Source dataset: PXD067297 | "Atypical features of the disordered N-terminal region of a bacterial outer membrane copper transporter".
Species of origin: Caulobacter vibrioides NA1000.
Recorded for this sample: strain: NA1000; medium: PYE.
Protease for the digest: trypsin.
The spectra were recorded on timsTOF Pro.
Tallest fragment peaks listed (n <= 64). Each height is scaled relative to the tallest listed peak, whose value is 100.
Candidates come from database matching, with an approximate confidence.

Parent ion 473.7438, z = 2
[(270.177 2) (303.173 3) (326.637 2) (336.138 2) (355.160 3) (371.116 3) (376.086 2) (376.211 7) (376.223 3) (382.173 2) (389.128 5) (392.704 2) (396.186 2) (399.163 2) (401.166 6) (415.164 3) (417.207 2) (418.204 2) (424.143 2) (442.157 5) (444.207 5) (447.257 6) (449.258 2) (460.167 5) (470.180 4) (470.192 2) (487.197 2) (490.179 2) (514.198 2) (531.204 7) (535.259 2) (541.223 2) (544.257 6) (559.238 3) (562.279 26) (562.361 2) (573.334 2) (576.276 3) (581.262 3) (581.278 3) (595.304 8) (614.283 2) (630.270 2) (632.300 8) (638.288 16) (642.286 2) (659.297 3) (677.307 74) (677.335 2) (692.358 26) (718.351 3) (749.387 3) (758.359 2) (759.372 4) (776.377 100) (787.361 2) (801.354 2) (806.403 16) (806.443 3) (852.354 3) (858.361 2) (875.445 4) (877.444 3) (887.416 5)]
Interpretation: AVVDDASAAK
Estimated probability: 99%
PTMs: none
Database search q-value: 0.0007
Measured neutral mass: 945.473 Da
Order taken from the database: S7-K10
Assigned peaks: 376.223 (y(4)); 447.257 (y(5)); 562.279 (y(6)); 677.307 (y(7)); 776.377 (y(8)); 875.445 (y(9)); 270.177 (b(3)); 659.297 (y(7)-18); 758.359 (y(8)-18); 389.128 (internal DDAS); 401.166 (internal VDDA)